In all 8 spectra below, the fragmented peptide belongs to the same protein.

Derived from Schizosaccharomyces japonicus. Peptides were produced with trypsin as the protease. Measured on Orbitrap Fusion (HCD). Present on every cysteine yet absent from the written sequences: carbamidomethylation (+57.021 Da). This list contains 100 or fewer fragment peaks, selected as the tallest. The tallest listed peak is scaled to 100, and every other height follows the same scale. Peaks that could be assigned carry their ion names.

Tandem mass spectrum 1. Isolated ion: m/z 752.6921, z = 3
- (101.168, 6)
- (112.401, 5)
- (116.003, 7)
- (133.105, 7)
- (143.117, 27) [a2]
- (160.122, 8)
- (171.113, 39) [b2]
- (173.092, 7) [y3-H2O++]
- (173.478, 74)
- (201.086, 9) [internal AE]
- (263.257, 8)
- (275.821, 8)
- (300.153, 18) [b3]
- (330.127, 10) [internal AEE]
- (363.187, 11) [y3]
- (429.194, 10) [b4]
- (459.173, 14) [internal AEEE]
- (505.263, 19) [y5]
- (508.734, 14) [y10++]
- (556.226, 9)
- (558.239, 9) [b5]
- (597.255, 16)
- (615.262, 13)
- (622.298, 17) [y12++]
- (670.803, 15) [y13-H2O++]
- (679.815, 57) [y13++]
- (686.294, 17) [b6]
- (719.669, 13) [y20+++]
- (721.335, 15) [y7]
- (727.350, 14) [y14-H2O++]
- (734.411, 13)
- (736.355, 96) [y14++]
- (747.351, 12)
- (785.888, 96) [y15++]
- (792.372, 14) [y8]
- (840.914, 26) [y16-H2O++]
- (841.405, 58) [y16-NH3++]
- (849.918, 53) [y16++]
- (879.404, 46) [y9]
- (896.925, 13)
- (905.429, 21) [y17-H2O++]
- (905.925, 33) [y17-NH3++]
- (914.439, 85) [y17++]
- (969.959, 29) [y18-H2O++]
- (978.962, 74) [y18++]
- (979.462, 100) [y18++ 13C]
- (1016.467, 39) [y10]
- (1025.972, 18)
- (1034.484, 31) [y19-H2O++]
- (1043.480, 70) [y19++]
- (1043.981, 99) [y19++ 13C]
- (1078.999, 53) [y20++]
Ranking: {"VAEEEQVLDNLHSATDAASEK": "very strong, 99%"}

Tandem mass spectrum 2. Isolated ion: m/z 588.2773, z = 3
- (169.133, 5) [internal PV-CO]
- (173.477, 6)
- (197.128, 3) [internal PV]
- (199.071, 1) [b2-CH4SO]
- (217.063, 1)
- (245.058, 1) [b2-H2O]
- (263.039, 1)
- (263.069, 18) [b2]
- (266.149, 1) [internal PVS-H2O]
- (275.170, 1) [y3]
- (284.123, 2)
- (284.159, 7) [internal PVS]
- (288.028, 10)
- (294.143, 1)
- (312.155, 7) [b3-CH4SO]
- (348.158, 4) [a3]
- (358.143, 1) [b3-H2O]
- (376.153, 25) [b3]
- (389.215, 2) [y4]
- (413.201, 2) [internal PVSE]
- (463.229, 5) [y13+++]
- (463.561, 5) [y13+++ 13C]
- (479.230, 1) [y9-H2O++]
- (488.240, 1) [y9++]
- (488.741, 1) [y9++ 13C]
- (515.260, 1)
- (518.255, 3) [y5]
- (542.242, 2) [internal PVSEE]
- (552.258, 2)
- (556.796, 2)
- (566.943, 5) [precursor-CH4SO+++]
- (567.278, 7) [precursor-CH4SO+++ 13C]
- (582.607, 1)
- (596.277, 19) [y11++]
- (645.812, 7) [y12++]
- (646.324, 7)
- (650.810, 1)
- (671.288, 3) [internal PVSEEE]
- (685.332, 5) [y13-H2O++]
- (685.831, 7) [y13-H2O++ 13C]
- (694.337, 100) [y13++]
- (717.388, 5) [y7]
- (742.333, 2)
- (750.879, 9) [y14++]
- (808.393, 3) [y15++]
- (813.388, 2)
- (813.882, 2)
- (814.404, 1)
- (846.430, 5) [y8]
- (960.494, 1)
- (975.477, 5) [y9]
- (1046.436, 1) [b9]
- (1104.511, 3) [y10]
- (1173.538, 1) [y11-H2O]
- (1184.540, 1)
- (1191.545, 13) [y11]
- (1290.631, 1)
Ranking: {"M[+15.9949]DIPVSEEEAKENAGK": "very strong, 99%"}

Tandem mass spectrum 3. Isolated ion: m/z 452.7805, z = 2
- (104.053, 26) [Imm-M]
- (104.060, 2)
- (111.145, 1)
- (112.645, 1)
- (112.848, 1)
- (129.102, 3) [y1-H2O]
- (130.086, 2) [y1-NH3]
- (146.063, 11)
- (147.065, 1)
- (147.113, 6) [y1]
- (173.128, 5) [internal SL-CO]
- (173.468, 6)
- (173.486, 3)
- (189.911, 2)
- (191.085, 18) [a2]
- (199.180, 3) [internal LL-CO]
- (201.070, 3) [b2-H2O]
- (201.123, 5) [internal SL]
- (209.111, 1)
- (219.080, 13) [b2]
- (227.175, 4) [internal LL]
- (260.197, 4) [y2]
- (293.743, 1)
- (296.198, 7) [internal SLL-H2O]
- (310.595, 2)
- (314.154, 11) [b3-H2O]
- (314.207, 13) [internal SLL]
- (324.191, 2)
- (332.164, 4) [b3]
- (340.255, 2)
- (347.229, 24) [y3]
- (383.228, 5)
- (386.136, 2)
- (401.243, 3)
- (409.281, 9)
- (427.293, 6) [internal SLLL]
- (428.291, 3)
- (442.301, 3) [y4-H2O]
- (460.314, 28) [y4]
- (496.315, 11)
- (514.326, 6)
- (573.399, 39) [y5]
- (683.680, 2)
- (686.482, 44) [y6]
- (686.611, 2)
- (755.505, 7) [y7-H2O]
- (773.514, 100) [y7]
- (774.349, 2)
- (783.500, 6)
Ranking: {"MSLLLSLK": "very strong, 99%"}

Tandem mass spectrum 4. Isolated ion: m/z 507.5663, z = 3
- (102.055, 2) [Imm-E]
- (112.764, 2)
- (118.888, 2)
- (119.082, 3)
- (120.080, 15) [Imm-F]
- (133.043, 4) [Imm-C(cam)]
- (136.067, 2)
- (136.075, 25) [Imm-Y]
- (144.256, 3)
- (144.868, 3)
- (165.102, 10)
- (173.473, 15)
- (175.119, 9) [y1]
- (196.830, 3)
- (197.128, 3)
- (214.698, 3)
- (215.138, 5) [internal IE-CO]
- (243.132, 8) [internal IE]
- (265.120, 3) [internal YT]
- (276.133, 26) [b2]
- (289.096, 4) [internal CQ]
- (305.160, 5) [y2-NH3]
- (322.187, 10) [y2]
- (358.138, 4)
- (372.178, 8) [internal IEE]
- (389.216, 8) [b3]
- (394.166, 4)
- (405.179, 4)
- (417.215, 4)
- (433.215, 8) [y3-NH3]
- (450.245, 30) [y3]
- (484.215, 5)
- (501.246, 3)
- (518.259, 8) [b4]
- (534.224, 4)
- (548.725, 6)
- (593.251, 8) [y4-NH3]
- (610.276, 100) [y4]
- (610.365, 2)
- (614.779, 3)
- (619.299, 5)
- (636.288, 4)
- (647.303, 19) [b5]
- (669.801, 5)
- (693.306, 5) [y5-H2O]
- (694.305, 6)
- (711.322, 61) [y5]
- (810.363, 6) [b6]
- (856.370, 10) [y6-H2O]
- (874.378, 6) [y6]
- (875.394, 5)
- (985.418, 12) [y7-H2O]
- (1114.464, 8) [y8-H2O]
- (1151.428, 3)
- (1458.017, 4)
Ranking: {"FQIEEYTCQFR": "very strong, 99%"}

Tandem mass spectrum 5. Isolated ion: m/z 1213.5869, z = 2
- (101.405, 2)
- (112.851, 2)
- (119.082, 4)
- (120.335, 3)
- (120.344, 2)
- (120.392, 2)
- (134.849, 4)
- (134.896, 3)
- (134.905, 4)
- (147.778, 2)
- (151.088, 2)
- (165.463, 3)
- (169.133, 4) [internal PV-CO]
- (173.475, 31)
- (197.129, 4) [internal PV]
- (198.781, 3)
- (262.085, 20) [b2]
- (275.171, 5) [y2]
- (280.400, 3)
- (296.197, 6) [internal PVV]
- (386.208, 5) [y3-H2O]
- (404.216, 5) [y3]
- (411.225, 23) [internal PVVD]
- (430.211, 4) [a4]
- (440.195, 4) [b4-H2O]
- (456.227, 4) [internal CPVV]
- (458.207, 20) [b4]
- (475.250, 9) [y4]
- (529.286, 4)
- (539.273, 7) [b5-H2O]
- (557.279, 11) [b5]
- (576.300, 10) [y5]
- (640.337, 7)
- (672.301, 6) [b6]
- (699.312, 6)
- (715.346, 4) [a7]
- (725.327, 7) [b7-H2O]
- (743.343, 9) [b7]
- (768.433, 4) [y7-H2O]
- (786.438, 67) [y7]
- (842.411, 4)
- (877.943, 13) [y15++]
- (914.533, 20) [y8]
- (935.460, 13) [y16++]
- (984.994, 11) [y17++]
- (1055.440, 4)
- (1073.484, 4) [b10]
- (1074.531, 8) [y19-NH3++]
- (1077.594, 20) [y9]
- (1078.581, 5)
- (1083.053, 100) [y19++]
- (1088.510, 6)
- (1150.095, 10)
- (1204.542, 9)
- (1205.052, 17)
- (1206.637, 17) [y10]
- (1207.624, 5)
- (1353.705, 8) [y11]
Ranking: {"TCPVVDAGCLFEYKPLTAEQK": "very strong, 99%"}

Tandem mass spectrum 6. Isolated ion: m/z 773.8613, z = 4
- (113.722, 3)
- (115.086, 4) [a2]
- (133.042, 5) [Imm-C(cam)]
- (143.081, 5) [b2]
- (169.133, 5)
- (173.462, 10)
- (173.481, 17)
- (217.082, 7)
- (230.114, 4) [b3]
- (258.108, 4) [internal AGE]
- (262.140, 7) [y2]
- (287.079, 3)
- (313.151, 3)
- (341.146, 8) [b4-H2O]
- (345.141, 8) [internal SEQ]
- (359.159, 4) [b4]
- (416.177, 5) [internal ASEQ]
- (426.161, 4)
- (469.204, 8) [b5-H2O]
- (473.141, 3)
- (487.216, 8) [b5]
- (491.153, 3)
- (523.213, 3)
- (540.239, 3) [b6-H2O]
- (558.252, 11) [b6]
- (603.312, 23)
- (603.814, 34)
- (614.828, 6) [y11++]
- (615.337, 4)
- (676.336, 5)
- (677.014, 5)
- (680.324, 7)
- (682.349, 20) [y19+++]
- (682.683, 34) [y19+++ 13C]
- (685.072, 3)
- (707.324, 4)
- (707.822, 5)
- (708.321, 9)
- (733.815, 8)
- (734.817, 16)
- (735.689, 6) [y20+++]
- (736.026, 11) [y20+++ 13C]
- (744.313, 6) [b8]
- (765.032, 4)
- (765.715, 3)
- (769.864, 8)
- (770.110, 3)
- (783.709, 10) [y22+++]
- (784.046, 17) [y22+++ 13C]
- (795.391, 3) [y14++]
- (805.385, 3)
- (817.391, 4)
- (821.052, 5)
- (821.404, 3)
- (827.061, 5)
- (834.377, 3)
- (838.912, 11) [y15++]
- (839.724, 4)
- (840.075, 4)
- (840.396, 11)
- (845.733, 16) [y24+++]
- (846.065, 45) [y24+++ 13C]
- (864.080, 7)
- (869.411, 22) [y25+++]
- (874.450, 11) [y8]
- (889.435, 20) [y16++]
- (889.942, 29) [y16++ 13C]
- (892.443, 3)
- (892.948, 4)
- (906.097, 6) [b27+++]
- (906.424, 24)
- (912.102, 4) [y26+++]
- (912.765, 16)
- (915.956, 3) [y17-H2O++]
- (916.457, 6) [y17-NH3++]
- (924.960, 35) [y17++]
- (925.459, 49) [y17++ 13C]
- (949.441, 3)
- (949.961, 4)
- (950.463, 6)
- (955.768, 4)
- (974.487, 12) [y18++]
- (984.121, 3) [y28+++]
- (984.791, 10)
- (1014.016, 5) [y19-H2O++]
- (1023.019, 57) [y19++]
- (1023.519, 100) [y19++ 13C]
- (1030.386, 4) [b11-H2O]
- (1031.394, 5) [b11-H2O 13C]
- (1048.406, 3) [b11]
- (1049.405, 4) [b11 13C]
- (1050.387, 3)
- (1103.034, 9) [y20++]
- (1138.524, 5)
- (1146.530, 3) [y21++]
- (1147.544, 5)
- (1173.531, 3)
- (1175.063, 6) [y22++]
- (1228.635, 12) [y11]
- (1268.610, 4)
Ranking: {"AASEQAGEGSCPVATSSHHPEKPTSVLDDK": "very strong, 99%"}

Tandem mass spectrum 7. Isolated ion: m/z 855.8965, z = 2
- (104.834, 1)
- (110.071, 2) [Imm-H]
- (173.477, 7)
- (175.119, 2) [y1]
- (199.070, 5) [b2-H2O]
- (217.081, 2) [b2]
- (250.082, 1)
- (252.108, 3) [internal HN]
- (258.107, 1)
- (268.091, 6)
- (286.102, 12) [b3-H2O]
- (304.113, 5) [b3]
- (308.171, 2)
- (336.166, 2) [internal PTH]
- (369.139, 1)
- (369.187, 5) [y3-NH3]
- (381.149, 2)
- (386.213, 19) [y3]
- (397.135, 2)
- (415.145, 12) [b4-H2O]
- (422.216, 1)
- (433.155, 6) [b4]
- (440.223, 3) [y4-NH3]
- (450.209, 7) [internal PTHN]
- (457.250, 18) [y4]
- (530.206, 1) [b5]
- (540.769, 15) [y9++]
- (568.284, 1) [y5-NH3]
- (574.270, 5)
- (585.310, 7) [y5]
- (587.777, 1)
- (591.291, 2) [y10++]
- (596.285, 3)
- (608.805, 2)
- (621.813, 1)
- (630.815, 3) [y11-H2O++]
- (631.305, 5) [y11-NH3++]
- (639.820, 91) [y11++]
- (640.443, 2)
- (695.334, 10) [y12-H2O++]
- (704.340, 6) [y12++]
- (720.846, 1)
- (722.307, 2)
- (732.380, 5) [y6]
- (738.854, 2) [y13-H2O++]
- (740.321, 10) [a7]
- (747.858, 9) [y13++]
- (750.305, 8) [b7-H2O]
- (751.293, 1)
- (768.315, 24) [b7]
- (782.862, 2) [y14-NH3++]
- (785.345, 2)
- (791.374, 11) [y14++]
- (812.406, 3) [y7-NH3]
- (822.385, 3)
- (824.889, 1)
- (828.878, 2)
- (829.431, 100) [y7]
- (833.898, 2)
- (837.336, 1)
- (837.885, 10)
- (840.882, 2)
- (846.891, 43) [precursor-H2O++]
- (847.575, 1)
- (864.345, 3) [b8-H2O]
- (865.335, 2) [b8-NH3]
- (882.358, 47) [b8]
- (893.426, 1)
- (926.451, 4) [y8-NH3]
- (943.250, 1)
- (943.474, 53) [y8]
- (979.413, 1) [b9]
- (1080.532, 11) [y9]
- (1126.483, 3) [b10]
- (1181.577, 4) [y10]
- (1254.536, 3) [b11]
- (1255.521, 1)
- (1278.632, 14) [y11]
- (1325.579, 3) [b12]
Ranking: {"[+42.0106]-SSSEPTHNPFQAPNR": "very strong, 99%"}

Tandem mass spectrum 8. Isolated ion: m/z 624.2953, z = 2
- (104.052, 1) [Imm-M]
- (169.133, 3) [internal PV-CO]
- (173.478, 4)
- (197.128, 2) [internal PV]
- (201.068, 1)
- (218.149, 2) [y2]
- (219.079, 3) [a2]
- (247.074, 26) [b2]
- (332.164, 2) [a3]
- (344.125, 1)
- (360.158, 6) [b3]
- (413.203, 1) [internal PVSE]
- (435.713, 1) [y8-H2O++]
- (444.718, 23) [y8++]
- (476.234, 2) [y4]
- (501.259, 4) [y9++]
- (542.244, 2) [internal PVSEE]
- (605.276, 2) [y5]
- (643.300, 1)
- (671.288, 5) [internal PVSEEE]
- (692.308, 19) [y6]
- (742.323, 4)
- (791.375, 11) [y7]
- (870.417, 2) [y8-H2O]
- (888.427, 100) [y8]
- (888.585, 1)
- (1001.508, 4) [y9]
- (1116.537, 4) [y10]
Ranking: {"MDIPVSEEEAK": "very strong, 99%"}

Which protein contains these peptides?
Reticulon-like protein (rtn1, B6JZ25).

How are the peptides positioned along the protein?
SSSEPTHNPFQAPNR (2-16), VAEEEQVLDNLHSATDAASEK (17-37), AASEQAGEGSCPVATSSHHPEKPTSVLDDK (79-108), MDIPVSEEEAK (157-167), MDIPVSEEEAKENAGK (157-172), TCPVVDAGCLFEYKPLTAEQK (201-221), MSLLLSLK (350-357), FQIEEYTCQFR (390-400).

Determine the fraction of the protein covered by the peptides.
122 of the 425 residues, or 29%.